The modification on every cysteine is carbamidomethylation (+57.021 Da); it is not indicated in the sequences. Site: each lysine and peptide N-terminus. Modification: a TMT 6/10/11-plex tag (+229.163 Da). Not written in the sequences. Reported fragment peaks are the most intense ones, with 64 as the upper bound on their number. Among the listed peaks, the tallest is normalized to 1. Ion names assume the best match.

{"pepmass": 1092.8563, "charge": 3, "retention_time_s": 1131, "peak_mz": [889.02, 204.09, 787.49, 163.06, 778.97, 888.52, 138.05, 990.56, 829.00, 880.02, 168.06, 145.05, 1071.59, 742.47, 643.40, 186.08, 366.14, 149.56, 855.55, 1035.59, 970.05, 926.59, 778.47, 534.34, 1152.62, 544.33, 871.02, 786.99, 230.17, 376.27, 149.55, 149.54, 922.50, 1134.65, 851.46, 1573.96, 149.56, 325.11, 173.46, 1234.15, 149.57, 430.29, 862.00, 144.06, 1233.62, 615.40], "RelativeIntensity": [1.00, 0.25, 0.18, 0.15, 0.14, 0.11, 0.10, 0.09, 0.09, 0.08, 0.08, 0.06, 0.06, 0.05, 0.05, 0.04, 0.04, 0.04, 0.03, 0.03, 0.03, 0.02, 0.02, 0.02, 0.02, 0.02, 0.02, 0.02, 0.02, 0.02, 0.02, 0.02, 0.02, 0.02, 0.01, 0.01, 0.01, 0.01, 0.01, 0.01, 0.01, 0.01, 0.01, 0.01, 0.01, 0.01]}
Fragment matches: 376.27 [y1 +K] | 534.34 [y3 +GT] | 430.29 [b2 +SL] | 544.33 [b3 +N] | 643.40 [b4 +V] | 742.47 [b5 +V] | 855.55 [b6 +L] | 926.59 [b7 +A] | 615.40 [a4] | 138.05 [HexNAc fragment] | 144.06 [HexNAc fragment] | 168.06 [HexNAc-2H2O] | 186.08 [HexNAc-H2O] | 204.09 [HexNAc] | 366.14 [HexHexNAc] | 787.49 [Y0++] | 889.02 [Y1++] | 990.56 [Y2++] | 1071.59 [Y3++] | 1152.62 [Y4++] | 1573.96 [Y0] | 230.17 [cleaved tag]
Top candidate: SLNVVLAN[Glycan:HexNAc2Hex8]GTK
ID confidence: 90%
PTMs: an N-glycan of composition HexNAc2Hex8 on N8; Calculated mass: 3275.5418 Da; Intensity explained: 69%; Bond coverage: 8 of 10; From protein: Putative FAD binding protein (CTHT_0046740, G0S9Q6); Organism: Chaetomium thermophilum; Residues whose order the peaks leave open: S1-L2, G9-T10

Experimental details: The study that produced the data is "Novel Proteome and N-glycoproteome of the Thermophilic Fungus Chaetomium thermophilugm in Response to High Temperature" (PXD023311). Species of origin: Thermochaetoides thermophila. Recorded for this sample: strain: CGMCC 3.17990; material: mycelium; medium: CCM medium; time: 3 days growth; temperature: 30, 50 and 55 °C mixed in one TMT set; fraction: 1. The proteins underwent trypsin digestion. For these measurements the instrument was Q Exactive Plus and fragmentation was done by HCD.